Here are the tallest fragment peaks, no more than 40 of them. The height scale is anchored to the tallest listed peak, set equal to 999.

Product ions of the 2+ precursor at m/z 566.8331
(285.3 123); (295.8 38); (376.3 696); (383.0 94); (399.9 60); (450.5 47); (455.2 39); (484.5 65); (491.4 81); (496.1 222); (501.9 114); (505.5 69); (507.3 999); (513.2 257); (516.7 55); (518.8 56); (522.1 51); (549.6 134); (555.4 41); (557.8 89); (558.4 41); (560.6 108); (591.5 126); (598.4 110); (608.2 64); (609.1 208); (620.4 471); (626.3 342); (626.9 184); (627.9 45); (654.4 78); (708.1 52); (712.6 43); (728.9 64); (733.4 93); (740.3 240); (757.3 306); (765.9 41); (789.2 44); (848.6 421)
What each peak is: 376.3 = y(1) | 507.3 = y(2) | 620.4 = y(3) | 733.4 = y(4) | 848.6 = y(5) | 285.3 = b(3) | 513.2 = b(5) | 626.3 = b(6) | 757.3 = b(7) | 383.0 = b(4)-NH3 | 608.2 = b(6)-H2O | 740.3 = b(7)-NH3 | 598.4 = a(6) | 557.8 = precursor-H2O^2
Suggested sequence: NGIDLLMK(+229.16)
Estimated confidence: 99%
Alternatives: none found
Modifications: a TMT 6/10/11-plex tag on K8 | Chemical formula: C47[13C]4H90N11[15N]O14S | Calculated monoisotopic mass: 1131.6525 Da | Error: -0.7 ppm | Matched intensity: 67% | Protein match: Actin-related protein 2/3 complex subunit 5-like protein (Arpc5l, Q9D898) | Location: 103-110 | Taxon: Mus musculus | Precursor neutral mass: 1131.652 Da | Stretches of unproven order: N1-I3

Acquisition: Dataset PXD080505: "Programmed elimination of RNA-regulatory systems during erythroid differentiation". Species in the dataset: Homo sapiens and Mus musculus. enzyme=trypsin. Fragment ions were generated by CID. Fragment masses are of low resolution, good to about 0.5 m/z.